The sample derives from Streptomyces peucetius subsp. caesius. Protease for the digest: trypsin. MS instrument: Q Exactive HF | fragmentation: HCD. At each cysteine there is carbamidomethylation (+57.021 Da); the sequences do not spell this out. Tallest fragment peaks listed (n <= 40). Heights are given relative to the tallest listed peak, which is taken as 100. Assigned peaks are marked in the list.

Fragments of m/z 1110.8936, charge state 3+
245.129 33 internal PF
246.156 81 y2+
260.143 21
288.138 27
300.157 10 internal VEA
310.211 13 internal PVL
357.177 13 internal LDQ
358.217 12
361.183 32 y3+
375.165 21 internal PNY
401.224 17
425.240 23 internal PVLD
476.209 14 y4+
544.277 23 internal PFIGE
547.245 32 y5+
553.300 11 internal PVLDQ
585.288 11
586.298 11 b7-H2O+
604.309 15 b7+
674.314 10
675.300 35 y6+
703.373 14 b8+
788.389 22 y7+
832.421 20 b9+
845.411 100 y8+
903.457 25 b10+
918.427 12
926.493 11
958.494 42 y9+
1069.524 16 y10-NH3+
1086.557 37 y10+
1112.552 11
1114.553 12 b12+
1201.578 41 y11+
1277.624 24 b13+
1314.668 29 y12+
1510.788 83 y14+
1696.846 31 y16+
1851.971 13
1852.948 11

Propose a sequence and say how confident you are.
ALAGAGYVEAPNYPFIGEPVLDQLGLQADDAR
Assignment confidence: 99%
Runners-up: nothing close

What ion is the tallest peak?
The ion y8+ accounts for m/z 845.411: the last 8 residues (GLQADDAR), charge 1+.

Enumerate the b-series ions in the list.
b7, b8, b9, b10, b12 and b13.

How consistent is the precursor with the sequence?
Computed m/z 1110.8929, giving +0.6 ppm error.

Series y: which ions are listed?
y2, y3, y4, y5, y6, y7, y8, y9, y10, y11, y12, y14 and y16.